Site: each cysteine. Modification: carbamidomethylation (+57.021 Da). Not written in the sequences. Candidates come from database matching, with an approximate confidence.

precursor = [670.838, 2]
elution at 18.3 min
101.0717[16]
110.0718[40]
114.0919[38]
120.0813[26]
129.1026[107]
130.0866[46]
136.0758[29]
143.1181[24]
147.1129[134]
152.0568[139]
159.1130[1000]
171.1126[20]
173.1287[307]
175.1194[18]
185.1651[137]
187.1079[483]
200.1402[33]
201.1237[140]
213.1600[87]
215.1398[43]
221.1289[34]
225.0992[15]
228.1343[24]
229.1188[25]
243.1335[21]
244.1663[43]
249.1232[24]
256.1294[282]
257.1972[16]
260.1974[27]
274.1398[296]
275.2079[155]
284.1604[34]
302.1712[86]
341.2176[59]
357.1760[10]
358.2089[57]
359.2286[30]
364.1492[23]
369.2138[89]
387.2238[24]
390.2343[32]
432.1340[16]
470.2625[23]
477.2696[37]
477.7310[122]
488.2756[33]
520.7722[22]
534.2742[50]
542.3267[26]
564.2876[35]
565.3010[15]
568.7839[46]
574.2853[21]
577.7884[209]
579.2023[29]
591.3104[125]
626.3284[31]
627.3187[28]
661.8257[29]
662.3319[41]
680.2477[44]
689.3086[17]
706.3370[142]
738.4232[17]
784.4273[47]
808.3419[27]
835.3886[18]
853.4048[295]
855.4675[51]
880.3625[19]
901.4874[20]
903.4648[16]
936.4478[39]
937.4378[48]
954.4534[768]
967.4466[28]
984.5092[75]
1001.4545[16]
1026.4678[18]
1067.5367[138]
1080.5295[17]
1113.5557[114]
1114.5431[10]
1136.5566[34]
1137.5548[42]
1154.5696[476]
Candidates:
* SVSITFDNSDKK 99%
Formula: C57H93N15O22 | Calculated monoisotopic mass: 1339.6620 Da | Backbone bonds with an ion: 11 of 11 | Species: Homo sapiens | Precursor neutral mass: 1339.661 Da
Assigned peaks: y1 +K = 147.1129 | y2 +K = 275.2079 | y3 +D = 390.2343 | y4 +S = 477.2696 | y5 +N = 591.3104 | y6 +D = 706.3370 | y7 +F = 853.4048 | y8 +T = 954.4534 | y8 2+ = 477.7310 | y9 +I = 1067.5367 | y9 2+ = 534.2742 | y10 +S = 1154.5696 | y10 2+ = 577.7884 | y11 2+ +V = 627.3187 | b2 +SV = 187.1079 | b3 +S = 274.1398 | b4 +I = 387.2238 | b5 +T = 488.2756 | y1-H2O = 129.1026 | y1-NH3 = 130.0866 | y2-H2O = 257.1972 | y5-NH3 = 574.2853 | y6-NH3 = 689.3086 | y7-H2O = 835.3886 | y8-H2O = 936.4478 | y10-H2O = 1136.5566 | y10-H2O 2+ = 568.7839 | b3-H2O = 256.1294 | b4-H2O = 369.2138 | b5-H2O = 470.2625 | a2 = 159.1130 | a4 = 359.2286 | p-NH3 2+ = 662.3319 | int(SI-CO) = 173.1287 | int(SI) = 201.1237 | int(IT) = 215.1398 | int(TF-CO) = 221.1289 | int(TF) = 249.1232 | int(SIT-H2O) = 284.1604 | int(SIT) = 302.1712 | int(TFD) = 364.1492 | int(DNSD) = 432.1340 | imm F = 120.0813 | y10-H2O iso1 = 1137.5548

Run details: Biological source: Homo sapiens. The fragmentation method was HCD.